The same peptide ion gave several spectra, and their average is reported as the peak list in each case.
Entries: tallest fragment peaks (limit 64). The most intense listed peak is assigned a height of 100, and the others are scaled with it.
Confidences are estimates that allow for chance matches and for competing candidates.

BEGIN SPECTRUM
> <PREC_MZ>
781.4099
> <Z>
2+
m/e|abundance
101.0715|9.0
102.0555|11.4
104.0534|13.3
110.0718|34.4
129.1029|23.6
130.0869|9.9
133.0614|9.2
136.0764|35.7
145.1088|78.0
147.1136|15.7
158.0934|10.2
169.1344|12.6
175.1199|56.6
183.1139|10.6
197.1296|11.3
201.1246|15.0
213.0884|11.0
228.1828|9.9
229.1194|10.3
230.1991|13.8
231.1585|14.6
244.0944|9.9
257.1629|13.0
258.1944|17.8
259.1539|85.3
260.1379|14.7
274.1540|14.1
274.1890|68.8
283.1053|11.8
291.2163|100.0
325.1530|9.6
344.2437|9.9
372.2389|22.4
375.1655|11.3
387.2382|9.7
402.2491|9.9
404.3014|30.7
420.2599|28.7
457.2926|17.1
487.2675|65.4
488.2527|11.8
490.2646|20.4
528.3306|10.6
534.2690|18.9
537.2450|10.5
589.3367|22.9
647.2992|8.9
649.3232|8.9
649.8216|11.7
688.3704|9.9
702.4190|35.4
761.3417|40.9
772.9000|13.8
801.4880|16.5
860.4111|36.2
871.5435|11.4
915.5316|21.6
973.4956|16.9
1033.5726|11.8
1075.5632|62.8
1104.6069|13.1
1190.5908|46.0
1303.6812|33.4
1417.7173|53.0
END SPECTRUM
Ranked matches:
1) [iTRAQ4plex]-NIDC[Carbamidomethyl]NVIVSEVR (almost certain, 99%)
Formula: C62[13C]3H112N19[15N]O22S | Theoretical neutral mass: 1560.8052 Da
Marked peaks: Imm-E at 102.06, whole tag at 145.11, y1-NH3 at 158.09, y1 at 175.12, int. ID-CO at 201.12, int. ID at 229.12, a1 at 231.16, y2-NH3 at 257.16, b1 at 259.15, y2 at 274.19, a2 at 344.24, b2 at 372.24, b3 at 487.27, y4 at 490.26, y5 at 589.34, b4 at 647.30, y6 at 702.42, b5 at 761.34, precursor-NH3++ at 772.90, y7 at 801.49, b6 at 860.41, y8 at 915.53, b7 at 973.50, y9 at 1075.56, y10 at 1190.59, y11 at 1303.68

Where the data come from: organism=Plasmodium falciparum. MS/MS fragmentation: HCD.